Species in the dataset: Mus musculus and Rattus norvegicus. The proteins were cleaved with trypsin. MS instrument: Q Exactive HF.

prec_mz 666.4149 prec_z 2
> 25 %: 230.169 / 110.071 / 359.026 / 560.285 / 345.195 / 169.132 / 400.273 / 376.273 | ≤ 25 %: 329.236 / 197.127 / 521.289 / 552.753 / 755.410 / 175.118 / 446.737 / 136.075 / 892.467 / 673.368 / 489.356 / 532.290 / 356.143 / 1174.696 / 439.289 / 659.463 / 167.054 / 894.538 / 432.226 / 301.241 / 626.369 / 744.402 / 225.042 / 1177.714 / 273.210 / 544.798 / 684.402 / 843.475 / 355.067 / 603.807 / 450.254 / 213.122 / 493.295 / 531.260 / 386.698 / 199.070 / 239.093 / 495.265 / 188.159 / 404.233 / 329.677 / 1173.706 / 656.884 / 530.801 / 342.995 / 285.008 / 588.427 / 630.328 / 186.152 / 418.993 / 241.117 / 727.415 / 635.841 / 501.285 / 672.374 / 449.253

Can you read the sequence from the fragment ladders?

A precursor at m/z 666.4149 with charge 2+ means a neutral mass of 1330.815 Da.

From a start of water plus a proton (19.018), the y ions read from the C-terminal end:
y1 376.273: +357.255 = K(+229.16)
y2 489.356: +113.083 = L/I
y3 588.427: +99.071 = V
y4 659.463: +71.036 = A
Gap between the last y ion and the whole peptide (MH+): 672.36 = a gap of unknown composition

b-ion series, N-terminus onward, starting at 1.007 (a proton):
b1 345.195: +344.188 = D with the terminal +229.16
b2 432.226: +87.031 = S
b3 560.285: +128.059 = Q
b4 673.368: +113.083 = L/I
b5 744.402: +71.034 = A
b6 843.475: +99.073 = V
From the final b ion to the whole peptide (MH+ minus water): 470.34 = possibly K(+229.16) + L/I

Match = [TMT6plex]-DSQLAVLK[TMT6plex], mass (calc.) = 1330.823 Da. The masses do not tell L from I, so that choice is not read from the ladders.

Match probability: 99%
Labelled peaks: intact tag at 230.169 | b(1) at 345.195 | y(1) at 376.273 | a(2) at 404.233 | b(2) at 432.226 | y(2) at 489.356 | a(3) at 532.290 | b(3) at 560.285 | y(3) at 588.427 | y(4) at 659.463 | b(4) at 673.368 | b(5) at 744.402 | b(6) at 843.475